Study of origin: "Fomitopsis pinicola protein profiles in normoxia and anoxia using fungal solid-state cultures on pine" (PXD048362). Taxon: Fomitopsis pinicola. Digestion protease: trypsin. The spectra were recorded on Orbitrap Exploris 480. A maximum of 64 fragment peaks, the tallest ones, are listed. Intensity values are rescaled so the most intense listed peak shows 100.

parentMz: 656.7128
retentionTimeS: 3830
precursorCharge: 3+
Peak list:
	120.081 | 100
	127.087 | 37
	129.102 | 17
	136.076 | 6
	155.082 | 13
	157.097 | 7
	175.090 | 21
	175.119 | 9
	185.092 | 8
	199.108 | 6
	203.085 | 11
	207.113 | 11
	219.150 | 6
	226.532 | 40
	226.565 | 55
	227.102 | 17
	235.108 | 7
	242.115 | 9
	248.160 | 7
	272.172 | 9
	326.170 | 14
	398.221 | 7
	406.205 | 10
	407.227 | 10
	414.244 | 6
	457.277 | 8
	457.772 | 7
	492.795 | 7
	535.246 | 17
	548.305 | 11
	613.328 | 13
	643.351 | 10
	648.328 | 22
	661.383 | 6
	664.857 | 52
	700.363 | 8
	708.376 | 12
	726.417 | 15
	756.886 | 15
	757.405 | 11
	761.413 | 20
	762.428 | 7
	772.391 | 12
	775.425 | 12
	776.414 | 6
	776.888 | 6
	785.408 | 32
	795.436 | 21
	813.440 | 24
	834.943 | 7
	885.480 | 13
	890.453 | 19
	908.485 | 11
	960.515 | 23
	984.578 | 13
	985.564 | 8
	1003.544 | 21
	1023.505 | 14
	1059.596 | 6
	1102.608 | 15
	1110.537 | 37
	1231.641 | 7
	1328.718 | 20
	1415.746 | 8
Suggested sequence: RVVITSSVAAVLETQAAPR - probable
PTMs: none | Elemental formula: C85H150N26O27 | Calculated monoisotopic mass: 1967.1164 Da | Backbone bonds with an ion: 8 of 18 | Protein: NAD-binding protein (FOMPIDRAFT_117227, S8FC51) | Position in protein: 122-140 | Measured neutral mass: 1967.117 Da | Stretches of unproven order: R1-A9, T14-Q15
What each peak is: b2-NH3++ at 120.081; y1 at 175.119; y2 at 272.172; y4 at 414.244; b9++ at 457.277; b10++ at 492.795; y6 at 643.351; b7-NH3 at 726.417; y7 at 772.391; y8 at 885.480; b10 at 984.578